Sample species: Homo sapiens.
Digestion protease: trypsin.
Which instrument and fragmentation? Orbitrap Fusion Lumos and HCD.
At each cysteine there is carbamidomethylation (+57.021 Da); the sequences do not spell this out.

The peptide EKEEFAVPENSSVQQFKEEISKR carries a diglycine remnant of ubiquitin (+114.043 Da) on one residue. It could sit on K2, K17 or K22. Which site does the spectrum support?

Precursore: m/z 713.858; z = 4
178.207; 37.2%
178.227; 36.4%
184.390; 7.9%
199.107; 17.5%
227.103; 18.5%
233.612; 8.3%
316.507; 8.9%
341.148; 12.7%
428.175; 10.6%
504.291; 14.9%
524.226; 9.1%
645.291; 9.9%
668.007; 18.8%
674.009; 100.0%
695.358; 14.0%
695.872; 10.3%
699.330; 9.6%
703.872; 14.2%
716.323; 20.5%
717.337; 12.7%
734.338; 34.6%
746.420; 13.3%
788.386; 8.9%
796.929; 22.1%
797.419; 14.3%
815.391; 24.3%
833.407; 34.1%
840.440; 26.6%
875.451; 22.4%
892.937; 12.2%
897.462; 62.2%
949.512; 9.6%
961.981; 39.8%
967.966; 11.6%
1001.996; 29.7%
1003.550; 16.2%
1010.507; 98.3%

Modification at K22 explains y3 at 504.291, y5 at 746.420 and y6 at 875.451; modification at K17 does not. With the modification on K22 there is a fit to y16^3+ at 674.009, y14^2+ at 897.462 and y16^2+ at 1010.507; with it on K2 there is not. Site assignment: K22 (EKEEFAVPENSSVQQFKEEISK[GG]R).

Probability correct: 99%
Peak identities: 674.009 -> y16^3+, 1010.507 -> y16^2+, 897.462 -> y14^2+, 961.981 -> y15^2+, 734.338 -> b6, 833.407 -> b7, 1001.996 -> y16-17^2+, 840.440 -> y13^2+, 815.391 -> b7-18, 875.451 -> y6, 796.929 -> y12^2+, 716.323 -> b6-18, 227.103 -> internal-PE, 199.107 -> internal-PE-28, 1003.550 -> y7, 504.291 -> y3, 703.872 -> y10^2+, 695.358 -> y10-17^2+, 746.420 -> y5, 341.148 -> internal-PEN, 428.175 -> internal-PENS, 645.291 -> b5-18